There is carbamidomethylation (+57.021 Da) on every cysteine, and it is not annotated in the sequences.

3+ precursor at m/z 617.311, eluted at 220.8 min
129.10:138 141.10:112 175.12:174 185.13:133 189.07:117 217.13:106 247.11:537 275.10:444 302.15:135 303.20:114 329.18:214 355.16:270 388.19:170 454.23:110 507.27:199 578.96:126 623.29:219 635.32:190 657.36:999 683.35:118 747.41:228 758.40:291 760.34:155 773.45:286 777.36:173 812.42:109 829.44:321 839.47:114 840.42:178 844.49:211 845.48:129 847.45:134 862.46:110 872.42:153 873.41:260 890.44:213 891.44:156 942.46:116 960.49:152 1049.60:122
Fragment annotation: 303.20: y3 +VGK | 657.36: y6 +PEQ | 329.18: y6++ | 758.40: y7 +T | 829.44: y8 +A | 960.49: y9 +M | 777.36: b6 | 890.44: b7 +I | 129.10: y1-H2O | 812.42: y8-NH3 | 942.46: y9-H2O | 760.34: b6-NH3 | 872.42: b7-H2O | 873.41: b7-NH3 | 355.16: PEQ internal | 454.23: PEQV internal
Match: [+43.0058]-MPFTEKIMATPEQVGK
Match confidence: 90%
Modified residues: carbamylation on the N-terminus
Chemical formula: C81H132N20O25S2
Calculated mass: 1848.9114 Da
Share of listed intensity explained: 46%
Neutral mass: 1848.911 Da

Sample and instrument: This sample is of Homo sapiens origin. Sample details: strain: LoVo. The protease used was trypsin. Frag. method: HCD.